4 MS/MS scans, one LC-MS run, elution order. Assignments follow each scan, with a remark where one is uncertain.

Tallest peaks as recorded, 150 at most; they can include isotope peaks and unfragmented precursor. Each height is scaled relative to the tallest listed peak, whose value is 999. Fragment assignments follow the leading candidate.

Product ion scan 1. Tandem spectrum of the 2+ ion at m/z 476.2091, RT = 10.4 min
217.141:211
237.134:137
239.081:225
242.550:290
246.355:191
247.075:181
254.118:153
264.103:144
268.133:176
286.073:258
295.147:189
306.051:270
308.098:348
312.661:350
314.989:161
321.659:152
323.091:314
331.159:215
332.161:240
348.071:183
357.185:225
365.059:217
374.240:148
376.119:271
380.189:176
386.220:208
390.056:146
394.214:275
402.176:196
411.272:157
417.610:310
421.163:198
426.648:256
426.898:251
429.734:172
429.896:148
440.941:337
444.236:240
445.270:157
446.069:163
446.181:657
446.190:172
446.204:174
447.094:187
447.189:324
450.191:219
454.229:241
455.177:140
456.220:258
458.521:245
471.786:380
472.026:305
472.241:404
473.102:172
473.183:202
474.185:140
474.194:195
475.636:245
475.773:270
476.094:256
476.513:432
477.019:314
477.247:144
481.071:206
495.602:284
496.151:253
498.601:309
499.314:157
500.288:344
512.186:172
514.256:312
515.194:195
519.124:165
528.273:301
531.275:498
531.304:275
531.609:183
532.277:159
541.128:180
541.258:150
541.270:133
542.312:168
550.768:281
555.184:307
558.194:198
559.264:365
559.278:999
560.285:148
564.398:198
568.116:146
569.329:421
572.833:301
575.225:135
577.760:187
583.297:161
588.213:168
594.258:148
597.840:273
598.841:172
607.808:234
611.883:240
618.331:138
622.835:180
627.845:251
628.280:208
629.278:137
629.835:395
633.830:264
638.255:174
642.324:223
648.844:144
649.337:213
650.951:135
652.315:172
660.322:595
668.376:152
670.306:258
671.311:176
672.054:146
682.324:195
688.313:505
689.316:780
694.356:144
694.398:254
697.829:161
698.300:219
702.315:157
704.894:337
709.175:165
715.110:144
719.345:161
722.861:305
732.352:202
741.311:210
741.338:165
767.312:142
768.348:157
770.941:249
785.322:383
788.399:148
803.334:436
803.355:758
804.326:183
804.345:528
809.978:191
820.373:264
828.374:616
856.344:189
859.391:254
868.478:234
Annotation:
- y2, 264.103
- b3, 331.159
- b4, 446.190
- b5, 559.278
- b6, 688.313
- y2-NH3, 247.075
- y3-NH3, 376.119
- b5-H2O, 541.258
- b6-H2O, 670.306
- b7-NH3, 785.322
- a5, 531.275
- a6, 660.322
- a5+i, 532.277
- b5+i, 560.285
- b6-H2O+i, 671.311
Interpretation: SKDDIENM
Chance of being right: 30%
Also possible: nothing close

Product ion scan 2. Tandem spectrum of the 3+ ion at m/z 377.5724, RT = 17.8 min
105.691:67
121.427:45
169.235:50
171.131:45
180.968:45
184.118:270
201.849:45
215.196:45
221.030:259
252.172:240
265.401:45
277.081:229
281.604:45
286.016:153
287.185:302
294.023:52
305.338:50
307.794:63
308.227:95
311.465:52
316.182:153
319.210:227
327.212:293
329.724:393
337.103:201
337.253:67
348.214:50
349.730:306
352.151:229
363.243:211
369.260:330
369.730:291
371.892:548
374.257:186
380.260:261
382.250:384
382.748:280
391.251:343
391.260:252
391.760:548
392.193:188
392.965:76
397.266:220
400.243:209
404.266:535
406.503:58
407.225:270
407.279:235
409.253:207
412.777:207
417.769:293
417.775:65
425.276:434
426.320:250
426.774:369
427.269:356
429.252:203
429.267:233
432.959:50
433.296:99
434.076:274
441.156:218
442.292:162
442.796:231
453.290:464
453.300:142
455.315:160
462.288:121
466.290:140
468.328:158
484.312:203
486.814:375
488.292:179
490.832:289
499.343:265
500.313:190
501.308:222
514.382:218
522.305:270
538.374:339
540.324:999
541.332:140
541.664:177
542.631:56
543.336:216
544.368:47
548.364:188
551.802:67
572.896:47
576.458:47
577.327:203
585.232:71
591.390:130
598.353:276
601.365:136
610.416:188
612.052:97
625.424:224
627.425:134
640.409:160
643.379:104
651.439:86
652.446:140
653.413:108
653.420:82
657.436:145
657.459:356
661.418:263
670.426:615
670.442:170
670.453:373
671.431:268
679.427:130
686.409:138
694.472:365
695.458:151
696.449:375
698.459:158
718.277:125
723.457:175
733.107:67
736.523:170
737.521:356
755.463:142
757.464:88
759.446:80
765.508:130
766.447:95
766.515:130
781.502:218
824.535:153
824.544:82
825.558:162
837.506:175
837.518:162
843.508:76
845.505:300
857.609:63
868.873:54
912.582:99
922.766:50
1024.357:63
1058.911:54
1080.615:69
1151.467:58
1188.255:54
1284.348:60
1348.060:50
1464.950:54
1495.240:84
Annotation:
- y5, 591.390
- y8²⁺, 486.814
- b5, 540.324
- b6, 653.413
- b6²⁺, 327.212
- b7, 781.502
- b7²⁺, 391.260
- b8²⁺, 426.774
- b9²⁺, 500.313
- b5-H2O, 522.305
- b7-H2O²⁺, 382.250
- b8-H2O²⁺, 417.769
- a3, 287.185
- parent-NH3³⁺, 371.892
- b7-H2O²⁺+i, 382.748
- b5+i, 541.332
Interpretation: SARPKIKAFL
Chance of being right: 80%
Also possible: nothing close

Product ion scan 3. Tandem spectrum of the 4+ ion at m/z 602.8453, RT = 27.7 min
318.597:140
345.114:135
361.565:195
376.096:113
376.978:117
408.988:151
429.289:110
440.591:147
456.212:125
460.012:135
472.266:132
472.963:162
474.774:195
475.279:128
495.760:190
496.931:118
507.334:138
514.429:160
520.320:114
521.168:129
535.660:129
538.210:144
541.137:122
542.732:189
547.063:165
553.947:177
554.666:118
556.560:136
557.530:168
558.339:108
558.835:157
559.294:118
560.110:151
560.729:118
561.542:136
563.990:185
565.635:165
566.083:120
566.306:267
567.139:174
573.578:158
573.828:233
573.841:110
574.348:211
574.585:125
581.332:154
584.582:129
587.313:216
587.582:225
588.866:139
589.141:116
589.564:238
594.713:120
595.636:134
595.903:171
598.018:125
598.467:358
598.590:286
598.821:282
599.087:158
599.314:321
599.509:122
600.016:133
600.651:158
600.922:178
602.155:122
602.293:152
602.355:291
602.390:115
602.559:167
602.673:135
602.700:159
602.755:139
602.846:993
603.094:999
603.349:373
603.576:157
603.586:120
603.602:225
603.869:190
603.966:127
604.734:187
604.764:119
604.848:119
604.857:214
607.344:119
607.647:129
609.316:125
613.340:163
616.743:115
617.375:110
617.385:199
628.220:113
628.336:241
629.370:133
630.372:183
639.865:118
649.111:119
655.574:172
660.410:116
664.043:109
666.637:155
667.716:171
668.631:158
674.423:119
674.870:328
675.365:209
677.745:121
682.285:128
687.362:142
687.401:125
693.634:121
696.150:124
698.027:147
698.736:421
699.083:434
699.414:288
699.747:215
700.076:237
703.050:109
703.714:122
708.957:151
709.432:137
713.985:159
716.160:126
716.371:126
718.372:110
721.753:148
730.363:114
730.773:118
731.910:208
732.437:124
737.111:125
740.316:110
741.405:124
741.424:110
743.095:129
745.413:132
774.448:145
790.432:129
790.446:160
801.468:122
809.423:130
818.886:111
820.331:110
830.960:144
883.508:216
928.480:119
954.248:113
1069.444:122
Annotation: no ion series assigned
Interpretation: none found

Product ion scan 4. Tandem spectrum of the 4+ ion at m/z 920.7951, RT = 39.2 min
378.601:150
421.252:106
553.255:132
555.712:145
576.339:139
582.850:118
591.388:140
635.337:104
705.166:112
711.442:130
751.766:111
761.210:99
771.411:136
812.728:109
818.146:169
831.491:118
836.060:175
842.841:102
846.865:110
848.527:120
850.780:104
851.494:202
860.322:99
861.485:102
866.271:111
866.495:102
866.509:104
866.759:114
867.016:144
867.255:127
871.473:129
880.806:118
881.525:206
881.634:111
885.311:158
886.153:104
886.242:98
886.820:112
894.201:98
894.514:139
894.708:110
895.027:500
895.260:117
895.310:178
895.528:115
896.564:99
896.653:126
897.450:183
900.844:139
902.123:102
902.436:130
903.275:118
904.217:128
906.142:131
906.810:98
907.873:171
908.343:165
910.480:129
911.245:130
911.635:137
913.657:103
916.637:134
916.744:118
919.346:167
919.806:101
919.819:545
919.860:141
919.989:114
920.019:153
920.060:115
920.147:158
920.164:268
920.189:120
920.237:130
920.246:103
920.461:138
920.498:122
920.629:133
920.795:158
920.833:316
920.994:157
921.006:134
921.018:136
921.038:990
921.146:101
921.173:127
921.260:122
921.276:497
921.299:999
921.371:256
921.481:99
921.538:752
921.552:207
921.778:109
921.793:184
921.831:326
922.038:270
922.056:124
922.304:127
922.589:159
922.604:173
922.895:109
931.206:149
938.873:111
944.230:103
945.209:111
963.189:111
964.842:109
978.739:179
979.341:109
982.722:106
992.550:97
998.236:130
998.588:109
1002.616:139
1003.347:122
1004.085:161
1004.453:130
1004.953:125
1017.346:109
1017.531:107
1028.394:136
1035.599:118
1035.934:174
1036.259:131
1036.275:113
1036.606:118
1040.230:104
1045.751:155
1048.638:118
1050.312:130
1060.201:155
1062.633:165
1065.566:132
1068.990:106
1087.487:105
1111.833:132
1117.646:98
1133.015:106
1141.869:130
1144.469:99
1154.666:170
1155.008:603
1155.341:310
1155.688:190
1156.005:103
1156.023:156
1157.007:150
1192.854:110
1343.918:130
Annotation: no ion series assigned
Interpretation: no peptide assigned

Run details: The analysed material came from Mus musculus. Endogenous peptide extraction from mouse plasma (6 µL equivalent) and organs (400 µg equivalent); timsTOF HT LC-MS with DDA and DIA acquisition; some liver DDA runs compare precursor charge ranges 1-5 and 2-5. Conditions of this sample: material: liver; extract: endogenous peptide extract. The analysis was done without digesting the sample with a protease. Instrument | timsTOF HT.